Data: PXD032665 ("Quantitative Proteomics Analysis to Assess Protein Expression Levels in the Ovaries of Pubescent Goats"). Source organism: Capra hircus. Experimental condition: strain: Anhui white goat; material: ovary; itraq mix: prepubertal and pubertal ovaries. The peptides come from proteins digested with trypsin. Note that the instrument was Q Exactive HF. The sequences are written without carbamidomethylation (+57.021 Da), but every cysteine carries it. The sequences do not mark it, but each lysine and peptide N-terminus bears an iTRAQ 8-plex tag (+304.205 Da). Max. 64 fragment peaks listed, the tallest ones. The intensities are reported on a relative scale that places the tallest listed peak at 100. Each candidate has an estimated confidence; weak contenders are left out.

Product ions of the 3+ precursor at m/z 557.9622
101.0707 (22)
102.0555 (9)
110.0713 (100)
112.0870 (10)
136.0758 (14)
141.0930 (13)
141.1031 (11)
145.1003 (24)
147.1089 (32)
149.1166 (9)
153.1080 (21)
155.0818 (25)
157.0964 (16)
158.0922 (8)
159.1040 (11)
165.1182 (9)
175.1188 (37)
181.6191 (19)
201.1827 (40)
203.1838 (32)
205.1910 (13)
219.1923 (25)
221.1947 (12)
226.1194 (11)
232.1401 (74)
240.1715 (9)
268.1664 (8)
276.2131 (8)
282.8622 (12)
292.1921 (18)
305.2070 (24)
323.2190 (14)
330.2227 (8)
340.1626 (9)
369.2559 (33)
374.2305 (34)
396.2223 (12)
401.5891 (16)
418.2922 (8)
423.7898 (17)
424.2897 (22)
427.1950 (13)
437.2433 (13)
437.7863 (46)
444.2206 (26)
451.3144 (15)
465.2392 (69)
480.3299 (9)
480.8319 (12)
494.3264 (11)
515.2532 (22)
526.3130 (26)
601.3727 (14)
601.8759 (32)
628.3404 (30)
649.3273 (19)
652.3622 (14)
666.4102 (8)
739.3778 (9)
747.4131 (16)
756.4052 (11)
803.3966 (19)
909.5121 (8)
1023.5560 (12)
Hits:
  CPSPGLQLAPDGR (0.99)
Molecular formula: C64[13C]7H118N21[15N]O22S
Theoretical neutral mass: 1670.8717 Da
Mass error: -4.1 ppm
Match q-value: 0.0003
Neutral mass: 1670.865 Da
Peaks accounted for: 232.1401 -> y2, 465.2392 -> b1, 175.1188 -> y1, 628.3404 -> y6, 444.2206 -> y4, 101.0707 -> imm Q, 515.2532 -> y5, 803.3966 -> b5, 649.3273 -> b3, 437.2433 -> a1, 427.1950 -> y4-17, 1023.5560 -> y10, 396.2223 -> internal-PGLQ, 756.4052 -> y7, 112.0870 -> imm R-17, 739.3778 -> y7-17, 158.0922 -> y1-17, 268.1664 -> internal-PGL